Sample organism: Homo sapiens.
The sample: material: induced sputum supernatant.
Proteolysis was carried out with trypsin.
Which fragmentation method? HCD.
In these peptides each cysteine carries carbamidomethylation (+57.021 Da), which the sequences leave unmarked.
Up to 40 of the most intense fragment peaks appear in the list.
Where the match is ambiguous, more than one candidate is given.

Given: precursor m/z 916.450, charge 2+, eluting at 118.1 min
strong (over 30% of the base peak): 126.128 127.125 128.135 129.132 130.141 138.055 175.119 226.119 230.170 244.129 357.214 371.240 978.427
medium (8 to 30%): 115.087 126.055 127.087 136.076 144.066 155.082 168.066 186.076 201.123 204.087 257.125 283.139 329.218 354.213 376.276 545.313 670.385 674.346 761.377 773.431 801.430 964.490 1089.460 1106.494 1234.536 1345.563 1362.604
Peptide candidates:
- [+43.0058]-SLIIQQQGCSSSEPVR: 0.99
Modified residues: carbamylation on the N-terminus | Matched intensity: 38% | Protein match: Mucin-5AC (MUC5AC, P98088) | Taxon: Homo sapiens | Observed mass: 1830.885 Da | Residues whose order the peaks leave open: S1-L2, G8-C9, S11-E13, P14-V15
Fragment matches:
  226.12 b2-H2O
  244.13 b2
  357.21 b3
  371.24 y3
  978.43 y9
  175.12 y1
  1362.60 y12
  1106.49 y10
  354.21 y3-NH3
  1234.54 y11
  761.38 y7
  329.22 a3
  1089.46 y10-NH3
  674.35 y6